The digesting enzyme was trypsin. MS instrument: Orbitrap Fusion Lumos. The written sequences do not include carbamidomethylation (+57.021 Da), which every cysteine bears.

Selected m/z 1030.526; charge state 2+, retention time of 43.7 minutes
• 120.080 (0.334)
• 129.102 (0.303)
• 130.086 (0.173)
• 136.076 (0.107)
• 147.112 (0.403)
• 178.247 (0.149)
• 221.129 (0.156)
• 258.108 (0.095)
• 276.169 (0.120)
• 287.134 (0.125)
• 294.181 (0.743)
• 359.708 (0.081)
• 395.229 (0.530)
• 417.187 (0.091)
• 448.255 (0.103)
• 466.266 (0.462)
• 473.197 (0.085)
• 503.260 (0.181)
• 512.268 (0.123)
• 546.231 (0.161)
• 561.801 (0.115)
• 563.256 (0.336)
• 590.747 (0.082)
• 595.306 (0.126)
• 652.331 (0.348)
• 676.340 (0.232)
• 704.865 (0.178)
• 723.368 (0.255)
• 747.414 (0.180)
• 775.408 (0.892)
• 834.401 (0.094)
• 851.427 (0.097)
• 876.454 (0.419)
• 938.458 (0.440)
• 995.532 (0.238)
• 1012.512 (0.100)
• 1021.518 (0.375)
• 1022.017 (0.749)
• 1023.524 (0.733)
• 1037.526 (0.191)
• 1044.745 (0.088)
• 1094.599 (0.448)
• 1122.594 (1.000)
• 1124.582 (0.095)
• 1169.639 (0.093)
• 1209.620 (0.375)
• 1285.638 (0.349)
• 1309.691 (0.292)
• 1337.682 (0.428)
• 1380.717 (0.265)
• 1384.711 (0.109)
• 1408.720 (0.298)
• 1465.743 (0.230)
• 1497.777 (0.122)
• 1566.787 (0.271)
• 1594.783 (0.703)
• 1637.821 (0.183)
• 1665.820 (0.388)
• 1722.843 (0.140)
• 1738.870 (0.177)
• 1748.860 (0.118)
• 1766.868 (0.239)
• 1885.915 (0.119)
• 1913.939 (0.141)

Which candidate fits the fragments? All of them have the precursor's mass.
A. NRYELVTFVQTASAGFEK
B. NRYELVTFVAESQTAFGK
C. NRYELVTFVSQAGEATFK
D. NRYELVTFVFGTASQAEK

Best fit: C
Matches (b and y ions) = 15 for A, 14 for B, 28 for C and 14 for D.

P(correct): 99%
Peaks accounted for: immonium F (120.08), y1-H2O (129.10), y1-NH3 (130.09), immonium Y (136.08), y1 (147.11), internal-AGE (258.11), y2-H2O (276.17), internal-SQA (287.13), y2 (294.18), y3 (395.23), b3-NH3 (417.19), y4-H2O (448.26), y4 (466.27), b4-NH3 (546.23), b9++ (561.80), b4 (563.26), y5 (595.31), y6 (652.33), b5 (676.34), b12++ (704.87), y7 (723.37), a6 (747.41), b6 (775.41), y8-NH3 (834.40), y8 (851.43), b7 (876.45), y9 (938.46), a8 (995.53), p-H2O++ (1021.52), p-NH3++ (1022.02), b8 (1023.52), y10 (1037.53), a9 (1094.60), b9 (1122.59), b10 (1209.62), y12 (1285.64), a11 (1309.69), b11 (1337.68), a12 (1380.72), y13 (1384.71), b12 (1408.72), b13 (1465.74), a14 (1566.79), b14 (1594.78), a15 (1637.82), b15 (1665.82), a16 (1738.87), b16-H2O (1748.86), b16 (1766.87), b17 (1913.94)